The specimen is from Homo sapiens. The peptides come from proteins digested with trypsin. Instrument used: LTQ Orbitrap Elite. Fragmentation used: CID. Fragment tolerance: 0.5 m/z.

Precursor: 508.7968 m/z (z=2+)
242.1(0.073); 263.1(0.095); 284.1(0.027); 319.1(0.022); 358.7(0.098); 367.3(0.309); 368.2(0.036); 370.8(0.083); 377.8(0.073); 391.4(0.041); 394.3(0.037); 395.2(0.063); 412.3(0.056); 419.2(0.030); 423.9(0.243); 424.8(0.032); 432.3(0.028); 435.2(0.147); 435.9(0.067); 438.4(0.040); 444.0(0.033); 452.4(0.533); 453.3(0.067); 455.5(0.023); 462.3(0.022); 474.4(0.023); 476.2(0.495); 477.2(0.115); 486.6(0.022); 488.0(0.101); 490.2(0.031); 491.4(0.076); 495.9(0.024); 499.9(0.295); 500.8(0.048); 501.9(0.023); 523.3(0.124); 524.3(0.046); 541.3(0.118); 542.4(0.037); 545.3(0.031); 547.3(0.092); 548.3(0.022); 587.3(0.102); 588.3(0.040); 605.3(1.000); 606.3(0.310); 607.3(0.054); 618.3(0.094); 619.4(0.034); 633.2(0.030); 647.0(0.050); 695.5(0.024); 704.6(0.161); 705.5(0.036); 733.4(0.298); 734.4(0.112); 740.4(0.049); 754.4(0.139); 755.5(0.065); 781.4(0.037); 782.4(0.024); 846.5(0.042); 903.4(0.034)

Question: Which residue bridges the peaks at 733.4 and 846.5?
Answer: The gap comes to 113.1. The residue that fits is leucine or isoleucine (L/I), residue mass 113.1.

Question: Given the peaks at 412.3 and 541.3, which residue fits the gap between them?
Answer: The step is 129.0; glutamate (E) has residue mass 129.0 and matches it.

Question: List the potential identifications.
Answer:
* LGLKEGRPF, probability 99%

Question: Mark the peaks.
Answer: y2 263.1, y3 419.2, y4 476.2, y5 605.3, y6 733.4, y6^2 367.3, y7 846.5, y7^2 423.9, y8 903.4, y8^2 452.4, b3 284.1, b4 412.3, b5 541.3, b7 754.4, y5-H2O 587.3, b4-H2O 394.3, b4-NH3 395.2, b5-H2O 523.3, precursor-H2O^2 499.9, y4 M+1 477.2, b5 M+1 542.4, y5 M+1 606.3, y6 M+1 734.4, b7 M+1 755.5

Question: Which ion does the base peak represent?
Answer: Ion y5 is the peak at m/z 605.3: the last 5 residues (EGRPF), charge 1+.

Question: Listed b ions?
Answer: b3, b4, b5 and b7.